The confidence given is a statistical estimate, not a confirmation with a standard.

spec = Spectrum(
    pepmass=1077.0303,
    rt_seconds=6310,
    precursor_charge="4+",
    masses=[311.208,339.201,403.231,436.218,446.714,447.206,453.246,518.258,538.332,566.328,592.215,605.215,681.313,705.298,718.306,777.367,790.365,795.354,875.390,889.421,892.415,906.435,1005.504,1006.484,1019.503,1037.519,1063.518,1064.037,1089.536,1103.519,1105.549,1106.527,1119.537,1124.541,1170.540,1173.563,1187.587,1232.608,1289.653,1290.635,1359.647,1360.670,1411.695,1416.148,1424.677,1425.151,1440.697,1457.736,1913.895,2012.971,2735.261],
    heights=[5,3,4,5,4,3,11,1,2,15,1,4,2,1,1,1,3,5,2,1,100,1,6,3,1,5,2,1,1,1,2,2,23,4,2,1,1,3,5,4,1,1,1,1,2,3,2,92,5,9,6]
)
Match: EFEKDKFLSPDFTSLEVLTFC[Carbamidomethyl]GSGIPAGINIPNYDDIR, very high
Modified residues: carbamidomethylation on C21 | Formula: C195H294N46O62S | Calculated monoisotopic mass: 4304.0987 Da | Precursor error: -1.5 ppm | Intensity explained: 86% | Species: Sordaria macrospora | Neutral mass: 4304.092 Da | Order taken from the database: E1-K6, F7-L8, P10-F12, T13-E16, T19-F20, C21-G24, D36-R38
Ion assignments: {"892.42": "y7", "1457.74": "y13", "1119.54": "y9", "566.33": "PAGINI internal", "2012.97": "b17", "1005.50": "y8", "2735.26": "b24", "1289.65": "y11", "1913.90": "b16", "1037.52": "b8", "795.35": "y6", "446.71": "y7^2", "1124.54": "b9", "403.23": "y3", "605.22": "PNYDD internal", "1232.61": "y10", "339.20": "GIPA internal", "1106.53": "b9-18", "1440.70": "y13-17", "1105.55": "b19-17^2", "1063.52": "b18^2", "681.31": "y5", "875.39": "y7-17", "1424.68": "b25^2", "1019.50": "b8-18", "777.37": "b6", "1360.67": "y12", "1411.70": "y26^2", "1187.59": "b20^2", "518.26": "y4", "906.44": "b7-18", "1359.65": "b24-17^2", "1416.15": "b25-17^2"}

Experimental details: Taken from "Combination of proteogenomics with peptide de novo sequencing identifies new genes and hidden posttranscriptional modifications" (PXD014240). Sample: Sordaria macrospora. The proteins had been digested by trypsin.